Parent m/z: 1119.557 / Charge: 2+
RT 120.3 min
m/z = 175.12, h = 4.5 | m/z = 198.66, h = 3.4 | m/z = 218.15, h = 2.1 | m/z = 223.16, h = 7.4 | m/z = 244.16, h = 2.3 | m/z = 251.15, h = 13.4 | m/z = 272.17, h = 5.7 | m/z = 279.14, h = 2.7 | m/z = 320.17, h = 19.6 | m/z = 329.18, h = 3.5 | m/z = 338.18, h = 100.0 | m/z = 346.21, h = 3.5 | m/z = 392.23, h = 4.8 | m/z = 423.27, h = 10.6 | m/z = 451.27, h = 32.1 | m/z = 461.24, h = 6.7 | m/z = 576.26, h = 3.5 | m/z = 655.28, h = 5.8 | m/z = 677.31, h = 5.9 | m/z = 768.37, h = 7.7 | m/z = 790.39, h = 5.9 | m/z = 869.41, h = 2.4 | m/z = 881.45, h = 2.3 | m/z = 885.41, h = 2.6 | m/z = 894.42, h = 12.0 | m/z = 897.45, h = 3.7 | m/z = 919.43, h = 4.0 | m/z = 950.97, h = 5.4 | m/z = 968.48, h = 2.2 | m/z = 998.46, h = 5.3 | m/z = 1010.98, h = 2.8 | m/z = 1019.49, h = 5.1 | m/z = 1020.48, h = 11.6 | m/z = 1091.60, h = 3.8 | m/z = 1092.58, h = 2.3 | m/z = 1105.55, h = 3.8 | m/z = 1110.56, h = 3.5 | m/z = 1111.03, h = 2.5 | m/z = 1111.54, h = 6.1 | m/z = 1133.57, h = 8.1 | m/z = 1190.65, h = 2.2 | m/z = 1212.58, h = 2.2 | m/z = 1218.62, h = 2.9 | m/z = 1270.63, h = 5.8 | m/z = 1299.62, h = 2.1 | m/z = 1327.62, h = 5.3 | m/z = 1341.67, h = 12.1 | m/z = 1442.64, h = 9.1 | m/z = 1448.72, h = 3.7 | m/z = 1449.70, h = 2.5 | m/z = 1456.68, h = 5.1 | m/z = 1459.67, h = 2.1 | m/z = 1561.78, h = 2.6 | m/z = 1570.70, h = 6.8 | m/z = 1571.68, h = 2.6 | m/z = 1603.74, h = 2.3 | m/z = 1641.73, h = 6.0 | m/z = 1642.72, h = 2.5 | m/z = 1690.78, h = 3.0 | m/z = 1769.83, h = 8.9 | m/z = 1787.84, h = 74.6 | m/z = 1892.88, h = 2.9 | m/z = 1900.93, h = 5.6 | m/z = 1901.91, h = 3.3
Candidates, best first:
- SLHLPSFDAHLTELTDDQAK | 0.99
Calculated mass: 2237.0964 Da; Matched intensity: 82%; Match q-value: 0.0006; From protein: S-adenosylhomocysteine hydrolase-like protein 1 (Ahcyl1, Q80SW1); Residues: 494-513; Observed mass: 2237.099 Da; Cleavage: one end was not made by the enzyme; Residues whose order the peaks leave open: S1-L2, A19-K20
Fragment ions:
m/z = 175.12, h = 4.5, annotation = unassigned | m/z = 198.66, h = 3.4, annotation = unassigned | m/z = 218.15, h = 2.1, annotation = y2 | m/z = 223.16, h = 7.4, annotation = internal-LH-CO | m/z = 244.16, h = 2.3, annotation = unassigned | m/z = 251.15, h = 13.4, annotation = internal-LH | m/z = 272.17, h = 5.7, annotation = unassigned | m/z = 279.14, h = 2.7, annotation = unassigned | m/z = 320.17, h = 19.6, annotation = b3-H2O | m/z = 329.18, h = 3.5, annotation = y3-NH3 | m/z = 338.18, h = 100.0, annotation = b3 | m/z = 346.21, h = 3.5, annotation = y3 | m/z = 392.23, h = 4.8, annotation = unassigned | m/z = 423.27, h = 10.6, annotation = a4 | m/z = 451.27, h = 32.1, annotation = b4 | m/z = 461.24, h = 6.7, annotation = y4 | m/z = 576.26, h = 3.5, annotation = y5 | m/z = 655.28, h = 5.8, annotation = internal-PSFDAH | m/z = 677.31, h = 5.9, annotation = y6 | m/z = 768.37, h = 7.7, annotation = unassigned | m/z = 790.39, h = 5.9, annotation = y7 | m/z = 869.41, h = 2.4, annotation = unassigned | m/z = 881.45, h = 2.3, annotation = unassigned | m/z = 885.41, h = 2.6, annotation = y16-H2O²⁺ | m/z = 894.42, h = 12.0, annotation = y16²⁺ | m/z = 897.45, h = 3.7, annotation = b8 | m/z = 919.43, h = 4.0, annotation = y8 | m/z = 950.97, h = 5.4, annotation = y17²⁺ | m/z = 968.48, h = 2.2, annotation = b9 | m/z = 998.46, h = 5.3, annotation = unassigned | m/z = 1010.98, h = 2.8, annotation = b18²⁺ | m/z = 1019.49, h = 5.1, annotation = y18²⁺ | m/z = 1020.48, h = 11.6, annotation = y9 | m/z = 1091.60, h = 3.8, annotation = unassigned | m/z = 1092.58, h = 2.3, annotation = unassigned | m/z = 1105.55, h = 3.8, annotation = b10 | m/z = 1110.56, h = 3.5, annotation = precursor-H2O²⁺ | m/z = 1111.03, h = 2.5, annotation = precursor-NH3²⁺ | m/z = 1111.54, h = 6.1, annotation = precursor-NH3²⁺ 13C | m/z = 1133.57, h = 8.1, annotation = y10 | m/z = 1190.65, h = 2.2, annotation = unassigned | m/z = 1212.58, h = 2.2, annotation = unassigned | m/z = 1218.62, h = 2.9, annotation = b11 | m/z = 1270.63, h = 5.8, annotation = y11 | m/z = 1299.62, h = 2.1, annotation = unassigned | m/z = 1327.62, h = 5.3, annotation = unassigned | m/z = 1341.67, h = 12.1, annotation = y12 | m/z = 1442.64, h = 9.1, annotation = unassigned | m/z = 1448.72, h = 3.7, annotation = b13 | m/z = 1449.70, h = 2.5, annotation = unassigned | m/z = 1456.68, h = 5.1, annotation = y13 | m/z = 1459.67, h = 2.1, annotation = unassigned | m/z = 1561.78, h = 2.6, annotation = b14 | m/z = 1570.70, h = 6.8, annotation = unassigned | m/z = 1571.68, h = 2.6, annotation = unassigned | m/z = 1603.74, h = 2.3, annotation = y14 | m/z = 1641.73, h = 6.0, annotation = unassigned | m/z = 1642.72, h = 2.5, annotation = unassigned | m/z = 1690.78, h = 3.0, annotation = y15 | m/z = 1769.83, h = 8.9, annotation = y16-H2O | m/z = 1787.84, h = 74.6, annotation = y16 | m/z = 1892.88, h = 2.9, annotation = b17 | m/z = 1900.93, h = 5.6, annotation = y17 | m/z = 1901.91, h = 3.3, annotation = unassigned

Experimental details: Biological source: Mus musculus. Sample conditions: genotype: wild type. Protease: trypsin. MS2 spectra: HCD, acquired on Q Exactive Plus.